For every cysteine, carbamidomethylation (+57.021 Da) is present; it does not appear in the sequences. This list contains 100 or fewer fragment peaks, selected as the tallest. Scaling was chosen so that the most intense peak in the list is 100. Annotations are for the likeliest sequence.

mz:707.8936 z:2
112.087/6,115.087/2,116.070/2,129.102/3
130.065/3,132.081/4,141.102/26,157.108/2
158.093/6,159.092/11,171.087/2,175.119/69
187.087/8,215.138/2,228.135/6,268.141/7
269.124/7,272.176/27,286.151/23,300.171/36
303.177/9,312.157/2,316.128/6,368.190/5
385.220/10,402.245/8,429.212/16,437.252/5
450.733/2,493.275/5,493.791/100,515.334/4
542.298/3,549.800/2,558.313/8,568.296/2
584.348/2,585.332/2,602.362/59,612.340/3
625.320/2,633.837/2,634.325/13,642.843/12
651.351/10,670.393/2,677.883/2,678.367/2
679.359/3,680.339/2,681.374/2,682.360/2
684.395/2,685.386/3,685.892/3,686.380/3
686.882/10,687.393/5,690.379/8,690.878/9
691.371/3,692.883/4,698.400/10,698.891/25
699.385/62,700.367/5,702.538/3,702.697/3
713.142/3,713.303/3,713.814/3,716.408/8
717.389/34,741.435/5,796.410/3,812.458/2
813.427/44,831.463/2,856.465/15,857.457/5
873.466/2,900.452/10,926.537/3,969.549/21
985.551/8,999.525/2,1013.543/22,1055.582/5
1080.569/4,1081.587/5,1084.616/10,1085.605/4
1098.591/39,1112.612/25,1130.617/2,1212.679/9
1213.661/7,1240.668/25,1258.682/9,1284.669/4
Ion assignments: 175.12 is y1, 303.18 is y2, 402.25 is y3, 515.33 is y4, 602.36 is y5, 717.39 is y6, 437.25 is y7 2+, 493.79 is y8 2+, 558.31 is y9 2+, 651.35 is y10 2+, 300.17 is b2, 429.21 is b3, 542.30 is b4, 698.40 is b5, 813.43 is b6, 900.45 is b7, 450.73 is b7 2+, 1013.54 is b8, 1112.61 is b9, 1240.67 is b10, 157.11 is y1-H2O, 158.09 is y1-NH3, 286.15 is y2-NH3, 385.22 is y3-NH3, 584.35 is y5-H2O, 585.33 is y5-NH3, 700.37 is y6-NH3, 856.47 is y7-NH3, 969.55 is y8-NH3, 1098.59 is y9-NH3, 549.80 is y9-NH3 2+, 1284.67 is y10-NH3, 642.84 is y10-NH3 2+, 681.37 is b5-NH3, 272.18 is a2, 985.55 is a8, 1084.62 is a9, 1212.68 is a10, 698.89 is parent-H2O 2+, 699.39 is parent-NH3 2+, 228.14 is VQ internal, 316.13 is WE internal, 112.09 is Imm-R-NH3, 159.09 is Imm-W
First choice: LWELRDSIVQR
Chance of being right: 99%
Molecular formula: C63H103N19O18
Error: -0.1 ppm
Measured neutral mass: 1413.773 Da

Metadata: The sample: run type: standard. Fragmentation technique: HCD. Origin: chemical peptide synthesis.